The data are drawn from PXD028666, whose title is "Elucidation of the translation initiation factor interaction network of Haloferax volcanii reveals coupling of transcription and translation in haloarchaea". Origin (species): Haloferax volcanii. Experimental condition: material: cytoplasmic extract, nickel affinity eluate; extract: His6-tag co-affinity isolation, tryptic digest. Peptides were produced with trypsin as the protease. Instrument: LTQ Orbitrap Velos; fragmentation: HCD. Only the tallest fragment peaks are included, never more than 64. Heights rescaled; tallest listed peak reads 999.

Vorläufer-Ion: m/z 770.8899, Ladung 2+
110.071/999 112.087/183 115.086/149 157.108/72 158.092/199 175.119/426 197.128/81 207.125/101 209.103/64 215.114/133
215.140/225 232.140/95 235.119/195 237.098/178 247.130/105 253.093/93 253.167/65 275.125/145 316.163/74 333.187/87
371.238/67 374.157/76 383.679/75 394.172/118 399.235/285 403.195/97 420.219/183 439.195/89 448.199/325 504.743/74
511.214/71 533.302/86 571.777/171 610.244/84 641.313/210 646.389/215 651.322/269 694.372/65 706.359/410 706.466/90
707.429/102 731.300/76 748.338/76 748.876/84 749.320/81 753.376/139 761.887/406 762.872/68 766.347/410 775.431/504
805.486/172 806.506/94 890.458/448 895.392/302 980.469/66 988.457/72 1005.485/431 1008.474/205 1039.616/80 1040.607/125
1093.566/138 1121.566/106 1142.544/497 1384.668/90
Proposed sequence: ELRHDDELLSTGR
Certainty: 0.99
Theoretical neutral mass: 1539.7641 Da
Precursor mass error: +0.7 ppm
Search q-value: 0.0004
Protein match: FAD synthase (ribL, D4GVJ2)
Organism: Haloferax volcanii
Peak assignments: imm. H at 110.071, imm. R-NH3 at 112.087, y1-H2O at 157.108, y1-NH3 at 158.092, y1 at 175.119, y2-NH3 at 215.114, a2 at 215.140, y2 at 232.140, internal HD at 253.093, y3-NH3 at 316.163, y3 at 333.187, a3 at 371.238, b6(2+) at 383.679, b3 at 399.235, y4-NH3 at 403.195, y4 at 420.219, b7-H2O(2+) at 439.195, b7(2+) at 448.199, b8(2+) at 504.743, y5 at 533.302, y10(2+) at 571.777, y11-NH3(2+) at 641.313, y6 at 646.389, b5 at 651.322, b6-H2O at 748.338, b6-NH3 at 749.320, precursor-H2O(2+) at 761.887, b6 at 766.347, y7 at 775.431, y8 at 890.458, b7 at 895.392, y9-NH3 at 988.457, y9 at 1005.485, b8 at 1008.474, a9 at 1093.566, b9 at 1121.566, y10 at 1142.544